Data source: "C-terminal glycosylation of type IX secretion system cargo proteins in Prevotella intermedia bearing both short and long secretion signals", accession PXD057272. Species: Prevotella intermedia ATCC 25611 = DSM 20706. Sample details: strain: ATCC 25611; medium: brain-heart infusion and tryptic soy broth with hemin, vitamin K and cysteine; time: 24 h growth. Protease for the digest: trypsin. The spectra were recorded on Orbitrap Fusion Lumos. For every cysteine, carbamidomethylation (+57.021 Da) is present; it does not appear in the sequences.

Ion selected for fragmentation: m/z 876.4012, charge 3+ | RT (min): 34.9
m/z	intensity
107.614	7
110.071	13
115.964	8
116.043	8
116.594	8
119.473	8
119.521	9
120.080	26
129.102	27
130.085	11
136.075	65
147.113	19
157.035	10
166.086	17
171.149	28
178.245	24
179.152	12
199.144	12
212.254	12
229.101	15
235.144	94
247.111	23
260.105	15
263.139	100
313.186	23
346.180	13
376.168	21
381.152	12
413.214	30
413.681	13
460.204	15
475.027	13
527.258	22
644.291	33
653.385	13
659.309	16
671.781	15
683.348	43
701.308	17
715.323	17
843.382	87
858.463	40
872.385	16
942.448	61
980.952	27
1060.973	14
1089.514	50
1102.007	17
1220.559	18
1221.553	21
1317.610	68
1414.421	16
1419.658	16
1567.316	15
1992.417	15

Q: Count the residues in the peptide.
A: Residues: 23.

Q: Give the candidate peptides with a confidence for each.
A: YVVM[Oxidation]SAPSKDDTPMFVCGVNHEK 99%

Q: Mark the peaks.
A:
110.071	imm(H)
120.080	imm(F)
129.102	y1-H2O
130.085	y1-NH3
136.075	imm(Y)
147.113	y1
171.149	internal-VV-CO
199.144	internal-VV
229.101	internal-PM
235.144	a2
247.111	internal-VM[Oxidation]
260.105	internal-VC
263.139	b2
313.186	internal-PSK
346.180	internal-VVM[Oxidation]
376.168	internal-PMF
381.152	internal-NHE
413.214	y3
413.681	y7-NH3++
460.204	internal-KDDT
527.258	y4
644.291	internal-PSKDDT
659.309	y11++
683.348	y6
843.382	y7
942.448	y8
980.952	y17++
1089.514	y9
1220.559	y10
1221.553	y10 M+1
1317.610	y11

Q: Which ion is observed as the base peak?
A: m/z 263.139 represents b2, namely the first 2 residues (YV), charge 1+.

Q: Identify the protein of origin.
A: Glyceraldehyde-3-phosphate dehydrogenase (gap, A0A0S3UIF6), residues 120 to 142 (not unique: other genes encoding it, 1).

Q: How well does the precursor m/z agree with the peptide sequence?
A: The calculated m/z is 876.4028, so the error is -1.8 ppm.